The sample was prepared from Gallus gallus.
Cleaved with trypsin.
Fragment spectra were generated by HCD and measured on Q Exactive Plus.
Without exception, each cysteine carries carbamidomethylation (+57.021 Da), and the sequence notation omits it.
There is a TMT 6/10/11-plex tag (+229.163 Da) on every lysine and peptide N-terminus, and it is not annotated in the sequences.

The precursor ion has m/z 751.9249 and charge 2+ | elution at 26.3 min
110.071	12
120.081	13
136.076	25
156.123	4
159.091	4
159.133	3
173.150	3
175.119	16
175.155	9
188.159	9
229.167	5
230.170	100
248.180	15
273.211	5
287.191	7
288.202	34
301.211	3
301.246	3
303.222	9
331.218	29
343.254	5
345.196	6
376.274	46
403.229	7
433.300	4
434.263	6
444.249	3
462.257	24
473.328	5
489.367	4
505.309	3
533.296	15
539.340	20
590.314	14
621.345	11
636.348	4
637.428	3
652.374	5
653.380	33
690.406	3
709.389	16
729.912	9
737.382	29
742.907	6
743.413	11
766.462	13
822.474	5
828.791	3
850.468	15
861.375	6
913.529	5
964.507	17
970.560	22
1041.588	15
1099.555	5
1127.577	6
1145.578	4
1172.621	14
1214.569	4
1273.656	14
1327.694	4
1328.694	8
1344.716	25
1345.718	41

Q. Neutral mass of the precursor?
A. Taking the proton mass 1.00728 off the m/z and then multiplying by 2 gives 1501.835 Da.

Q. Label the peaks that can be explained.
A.
m/z 376.274: y1
m/z 539.340: y2
m/z 653.380: y3
m/z 766.462: y4
m/z 913.529: y5
m/z 970.560: y6
m/z 1041.588: y7
m/z 1172.621: y8
m/z 331.218: b1
m/z 462.257: b2
m/z 533.296: b3
m/z 590.314: b4
m/z 737.382: b5
m/z 850.468: b6
m/z 964.507: b7
m/z 1127.577: b8
m/z 636.348: y3-17
m/z 444.249: b2-18
m/z 303.222: a1
m/z 434.263: a2
m/z 709.389: a5
m/z 822.474: a6
m/z 742.907: precursor-18(2+)
m/z 743.413: precursor-17(2+)
m/z 120.081: immonium F
m/z 136.076: immonium Y
m/z 230.170: tag ion

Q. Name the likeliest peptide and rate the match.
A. TMAGFINYK (confident)

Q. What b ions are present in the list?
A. b1, b2, b3, b4, b5, b6, b7 and b8.

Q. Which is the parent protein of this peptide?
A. Trafficking protein particle complex subunit 11 (TRAPPC11, Q5ZI89), residues 269 to 277.

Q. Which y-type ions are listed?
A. y1, y2, y3, y4, y5, y6, y7 and y8.

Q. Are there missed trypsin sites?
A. The peptide contains none.